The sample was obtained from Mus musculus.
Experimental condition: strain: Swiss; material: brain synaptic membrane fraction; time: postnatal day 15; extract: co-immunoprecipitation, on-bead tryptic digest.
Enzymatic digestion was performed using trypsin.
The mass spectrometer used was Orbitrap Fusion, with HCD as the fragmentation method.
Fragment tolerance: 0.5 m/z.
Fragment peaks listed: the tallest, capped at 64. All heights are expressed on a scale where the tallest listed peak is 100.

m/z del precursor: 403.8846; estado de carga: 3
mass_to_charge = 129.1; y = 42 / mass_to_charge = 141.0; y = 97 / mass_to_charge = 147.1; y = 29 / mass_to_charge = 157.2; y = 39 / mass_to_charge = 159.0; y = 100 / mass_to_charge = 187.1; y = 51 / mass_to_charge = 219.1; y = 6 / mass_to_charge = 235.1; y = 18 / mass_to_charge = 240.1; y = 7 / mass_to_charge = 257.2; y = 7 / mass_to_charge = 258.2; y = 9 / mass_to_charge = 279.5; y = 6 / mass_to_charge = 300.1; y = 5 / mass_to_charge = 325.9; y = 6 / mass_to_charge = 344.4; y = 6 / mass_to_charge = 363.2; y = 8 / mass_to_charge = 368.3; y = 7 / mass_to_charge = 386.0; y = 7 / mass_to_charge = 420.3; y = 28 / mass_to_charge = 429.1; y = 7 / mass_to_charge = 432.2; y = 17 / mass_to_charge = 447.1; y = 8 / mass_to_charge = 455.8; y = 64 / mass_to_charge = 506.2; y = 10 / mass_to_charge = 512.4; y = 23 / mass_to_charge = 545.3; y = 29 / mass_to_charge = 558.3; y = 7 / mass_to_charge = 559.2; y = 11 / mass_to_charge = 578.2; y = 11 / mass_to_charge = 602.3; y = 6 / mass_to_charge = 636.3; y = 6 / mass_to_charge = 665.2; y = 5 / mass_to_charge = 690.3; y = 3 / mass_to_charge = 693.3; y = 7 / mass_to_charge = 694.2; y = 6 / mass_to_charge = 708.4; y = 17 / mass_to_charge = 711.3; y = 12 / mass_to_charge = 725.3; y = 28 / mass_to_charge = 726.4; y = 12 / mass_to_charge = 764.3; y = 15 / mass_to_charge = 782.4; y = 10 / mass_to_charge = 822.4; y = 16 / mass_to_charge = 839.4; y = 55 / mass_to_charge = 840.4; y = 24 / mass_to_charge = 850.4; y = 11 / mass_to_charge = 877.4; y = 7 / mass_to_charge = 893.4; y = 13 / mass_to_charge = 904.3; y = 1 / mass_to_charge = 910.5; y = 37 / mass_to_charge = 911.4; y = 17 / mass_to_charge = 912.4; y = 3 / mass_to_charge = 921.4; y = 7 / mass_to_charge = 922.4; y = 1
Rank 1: GELANFRFQK
Probability: 99%
Alternatives: none close
Mods: none; Molecular formula: C55H84N16O15; Calculated mass: 1208.6302 Da; Matched intensity: 59%; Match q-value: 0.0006; Order not fixed by the main ion series: G1-E2, R7-Q9
Peak assignments: 129.1 y1-18, 147.1 y1, 159.0 a2, 187.1 b2, 257.2 y2-18, 258.2 y2-17, 300.1 b3, 363.2 y5^2+, 420.3 y6^2+, 455.8 y7^2+, 512.4 y8^2+, 578.2 y4, 708.4 y5-17, 725.3 y5, 726.4 y5 iso1, 822.4 y6-17, 839.4 y6, 840.4 y6 iso1, 910.5 y7, 911.4 y7 iso1